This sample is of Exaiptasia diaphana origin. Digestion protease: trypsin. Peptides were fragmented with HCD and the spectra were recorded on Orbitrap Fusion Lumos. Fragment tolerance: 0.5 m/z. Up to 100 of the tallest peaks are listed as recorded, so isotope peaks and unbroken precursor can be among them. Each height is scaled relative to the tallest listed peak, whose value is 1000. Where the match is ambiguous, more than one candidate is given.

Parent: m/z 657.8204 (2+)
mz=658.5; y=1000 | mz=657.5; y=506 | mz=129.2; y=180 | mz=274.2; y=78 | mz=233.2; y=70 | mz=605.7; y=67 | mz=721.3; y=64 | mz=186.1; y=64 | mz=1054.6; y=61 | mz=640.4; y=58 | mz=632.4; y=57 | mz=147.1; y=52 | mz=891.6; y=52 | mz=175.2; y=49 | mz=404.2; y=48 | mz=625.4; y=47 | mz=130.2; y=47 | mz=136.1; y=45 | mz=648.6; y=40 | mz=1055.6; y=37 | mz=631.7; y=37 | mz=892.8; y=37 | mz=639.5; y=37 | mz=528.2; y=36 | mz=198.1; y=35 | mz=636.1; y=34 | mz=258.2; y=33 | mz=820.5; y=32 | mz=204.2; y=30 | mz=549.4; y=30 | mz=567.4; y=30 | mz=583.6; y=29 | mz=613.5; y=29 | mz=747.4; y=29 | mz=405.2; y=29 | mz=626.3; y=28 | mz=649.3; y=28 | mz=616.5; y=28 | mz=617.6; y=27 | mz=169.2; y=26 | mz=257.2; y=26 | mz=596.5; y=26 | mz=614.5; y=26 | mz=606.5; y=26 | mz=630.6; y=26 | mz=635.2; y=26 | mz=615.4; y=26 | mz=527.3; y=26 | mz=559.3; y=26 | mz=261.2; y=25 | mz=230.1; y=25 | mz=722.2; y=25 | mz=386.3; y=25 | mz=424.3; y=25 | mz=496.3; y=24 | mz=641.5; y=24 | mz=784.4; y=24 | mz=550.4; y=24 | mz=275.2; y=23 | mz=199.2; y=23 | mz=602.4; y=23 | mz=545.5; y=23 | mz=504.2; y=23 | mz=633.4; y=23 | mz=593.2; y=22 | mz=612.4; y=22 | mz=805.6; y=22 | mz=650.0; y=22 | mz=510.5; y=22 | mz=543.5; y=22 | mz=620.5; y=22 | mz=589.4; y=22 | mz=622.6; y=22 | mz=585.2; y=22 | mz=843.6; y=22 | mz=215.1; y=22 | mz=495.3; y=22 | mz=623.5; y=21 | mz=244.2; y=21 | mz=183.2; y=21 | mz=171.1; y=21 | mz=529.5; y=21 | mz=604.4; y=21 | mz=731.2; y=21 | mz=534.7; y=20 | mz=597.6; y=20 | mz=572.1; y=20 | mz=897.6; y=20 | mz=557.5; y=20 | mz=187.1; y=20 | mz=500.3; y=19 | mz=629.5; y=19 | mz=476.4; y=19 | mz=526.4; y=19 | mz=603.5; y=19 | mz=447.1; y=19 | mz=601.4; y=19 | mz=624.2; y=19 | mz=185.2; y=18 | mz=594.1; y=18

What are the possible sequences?
M(ox)IYASTKDDVR (high, 99%)

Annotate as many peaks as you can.
274.2 is y2; 233.2 is a2; 1054.6 is y9; 632.4 is y5; 891.6 is y8; 175.2 is y1; 136.1 is imm. Y; 1055.6 is y9 iso1; 892.8 is y8 iso1; 820.5 is y7; 257.2 is y2-17; 261.2 is b2; 424.3 is b3; 504.2 is y4; 633.4 is y5 iso1; 495.3 is b4

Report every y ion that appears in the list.
y1, y2, y4, y5, y7, y8 and y9.

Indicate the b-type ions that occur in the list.
b2, b3 and b4.